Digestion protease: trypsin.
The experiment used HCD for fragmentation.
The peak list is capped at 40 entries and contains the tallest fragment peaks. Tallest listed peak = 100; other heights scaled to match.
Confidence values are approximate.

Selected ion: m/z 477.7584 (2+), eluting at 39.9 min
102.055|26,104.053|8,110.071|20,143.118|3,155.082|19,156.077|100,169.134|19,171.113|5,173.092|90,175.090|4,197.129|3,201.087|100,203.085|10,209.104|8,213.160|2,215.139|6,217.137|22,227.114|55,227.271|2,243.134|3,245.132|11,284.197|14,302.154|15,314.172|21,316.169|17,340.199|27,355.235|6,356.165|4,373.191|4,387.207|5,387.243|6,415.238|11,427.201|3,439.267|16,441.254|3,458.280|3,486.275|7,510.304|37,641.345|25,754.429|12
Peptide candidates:
- AELMAVLAH, almost certain, 99%
Explained intensity: 90%
Backbone bonds with an ion: 7 of 8
Measured neutral mass: 953.502 Da
Order not shown by the fragments: A1-E2
Explained peaks:
102.055|26 E immonium,104.053|8 M immonium,110.071|20 H immonium,143.118|3 internal AV-CO,155.082|19 unassigned,156.077|100 y1+,169.134|19 unassigned,171.113|5 internal AV,173.092|90 a2+,175.090|4 internal MA-CO,197.129|3 unassigned,201.087|100 b2+,203.085|10 internal MA,209.104|8 y2-H2O+,213.160|2 internal VL,215.139|6 internal EL-CO,217.137|22 internal LM-CO,227.114|55 y2+,227.271|2 unassigned,243.134|3 internal EL,245.132|11 internal LM,284.197|14 internal AVL,302.154|15 internal MAV,314.172|21 b3+,316.169|17 internal LMA,340.199|27 y3+,355.235|6 internal AVLA,356.165|4 unassigned,373.191|4 unassigned,387.207|5 unassigned,387.243|6 unassigned,415.238|11 internal LMAV,427.201|3 b4-H2O+,439.267|16 y4+,441.254|3 unassigned,458.280|3 unassigned,486.275|7 unassigned,510.304|37 y5+,641.345|25 y6+,754.429|12 y7+